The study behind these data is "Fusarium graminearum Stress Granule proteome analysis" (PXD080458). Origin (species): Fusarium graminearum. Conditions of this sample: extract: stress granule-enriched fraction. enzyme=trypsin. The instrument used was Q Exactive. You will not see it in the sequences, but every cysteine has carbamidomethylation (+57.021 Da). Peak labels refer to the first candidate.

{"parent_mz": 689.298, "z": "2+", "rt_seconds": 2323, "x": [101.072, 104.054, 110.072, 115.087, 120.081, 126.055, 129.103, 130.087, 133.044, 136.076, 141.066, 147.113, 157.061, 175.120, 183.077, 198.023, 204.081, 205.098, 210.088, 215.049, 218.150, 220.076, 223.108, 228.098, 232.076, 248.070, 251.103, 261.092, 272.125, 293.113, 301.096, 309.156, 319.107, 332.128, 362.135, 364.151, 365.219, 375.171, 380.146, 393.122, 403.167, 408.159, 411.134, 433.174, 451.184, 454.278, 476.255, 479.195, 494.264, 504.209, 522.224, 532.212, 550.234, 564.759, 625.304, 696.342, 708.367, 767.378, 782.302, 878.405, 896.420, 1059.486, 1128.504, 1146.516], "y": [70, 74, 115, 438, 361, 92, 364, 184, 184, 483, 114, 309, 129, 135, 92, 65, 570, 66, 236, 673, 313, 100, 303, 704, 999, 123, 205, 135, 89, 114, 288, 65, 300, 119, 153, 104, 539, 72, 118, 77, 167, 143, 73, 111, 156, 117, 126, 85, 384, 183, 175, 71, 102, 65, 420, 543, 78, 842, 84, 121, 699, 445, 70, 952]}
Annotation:
147.113  y1 +K
218.150  y2 +A
365.219  y3 +F
494.264  y4 +E
625.304  y5 +M
696.342  y6 +A
767.378  y7 +A
896.420  y8 +E
1059.486  y9 +Y
1146.516  y10 +S
232.076  b2 +AC
319.107  b3 +S
129.103  y1-H2O
130.087  y1-NH3
476.255  y4-H2O
878.405  y8-H2O
1128.504  y10-H2O
564.759  y10-H2O++
301.096  b3-H2O
204.081  a2
220.076  int(CS-CO)
223.108  int(SY-CO)
248.070  int(CS)
251.103  int(SY)
261.092  int(ME)
272.125  int(EAA)
293.113  int(YE)
332.128  int(AME)
362.135  int(SYE-H2O)
364.151  int(YEA)
380.146  int(SYE)
393.122  int(CSY-H2O)
403.167  int(EAAM)
408.159  int(MEF)
411.134  int(CSY)
451.184  int(SYEA)
479.195  int(AMEF)
104.054  Imm-M
120.081  Imm-F
133.044  Imm-C(cam)
136.076  Imm-Y
First choice: ACSYEAAMEFAK
Est. probability: 0.90
Modifications: only the fixed ones | Chemical formula: C59H88N14O20S2 | Calculated mass: 1376.5741 Da | Share of listed intensity explained: 75% | Protein's organism: Gibberella zeae | Measured neutral mass: 1376.581 Da